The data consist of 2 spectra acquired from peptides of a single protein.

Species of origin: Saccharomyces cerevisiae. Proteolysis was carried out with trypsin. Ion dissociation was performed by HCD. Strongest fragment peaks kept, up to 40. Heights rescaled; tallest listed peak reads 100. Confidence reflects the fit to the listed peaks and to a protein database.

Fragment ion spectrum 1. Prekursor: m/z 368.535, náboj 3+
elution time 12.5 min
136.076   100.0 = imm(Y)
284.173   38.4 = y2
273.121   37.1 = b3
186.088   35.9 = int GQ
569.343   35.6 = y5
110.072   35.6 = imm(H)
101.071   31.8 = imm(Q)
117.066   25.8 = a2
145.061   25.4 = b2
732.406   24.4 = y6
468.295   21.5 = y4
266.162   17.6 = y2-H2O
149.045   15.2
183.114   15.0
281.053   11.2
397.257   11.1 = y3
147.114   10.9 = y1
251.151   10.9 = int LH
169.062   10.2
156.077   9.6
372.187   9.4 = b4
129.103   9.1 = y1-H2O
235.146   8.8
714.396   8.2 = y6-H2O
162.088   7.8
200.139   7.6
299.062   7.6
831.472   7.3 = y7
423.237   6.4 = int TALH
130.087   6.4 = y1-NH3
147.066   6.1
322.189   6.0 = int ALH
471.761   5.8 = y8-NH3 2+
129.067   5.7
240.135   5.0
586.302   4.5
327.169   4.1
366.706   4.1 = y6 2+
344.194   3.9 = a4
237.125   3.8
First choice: SGQVYTALHK
Estimated confidence: 99%

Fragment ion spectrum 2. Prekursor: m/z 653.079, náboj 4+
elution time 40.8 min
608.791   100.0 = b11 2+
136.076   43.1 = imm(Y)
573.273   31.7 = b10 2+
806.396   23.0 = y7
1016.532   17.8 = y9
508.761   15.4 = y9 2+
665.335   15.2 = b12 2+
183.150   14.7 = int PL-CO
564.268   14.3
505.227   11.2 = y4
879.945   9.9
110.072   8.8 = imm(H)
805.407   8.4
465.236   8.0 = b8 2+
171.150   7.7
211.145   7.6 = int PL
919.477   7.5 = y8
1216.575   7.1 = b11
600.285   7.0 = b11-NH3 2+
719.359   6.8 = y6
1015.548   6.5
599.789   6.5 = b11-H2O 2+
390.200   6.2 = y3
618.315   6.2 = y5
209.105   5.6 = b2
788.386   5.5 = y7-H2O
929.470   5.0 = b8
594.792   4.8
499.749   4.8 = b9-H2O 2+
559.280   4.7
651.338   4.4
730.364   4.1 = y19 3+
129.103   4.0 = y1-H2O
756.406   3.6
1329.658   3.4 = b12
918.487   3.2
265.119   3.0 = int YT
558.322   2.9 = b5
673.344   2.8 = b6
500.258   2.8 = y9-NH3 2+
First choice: HAVLHDQQSEAIYTPLSTLN[Deamidated]NEK
Estimated confidence: 95%

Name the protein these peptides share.
2-oxoglutarate dehydrogenase, mitochondrial (KGD1, P20967).

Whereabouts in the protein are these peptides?
HAVLHDQQSEAIYTPLSTLNNEK (682-704), SGQVYTALHK (897-906).

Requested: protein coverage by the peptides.
3% (33 of 1014 residues).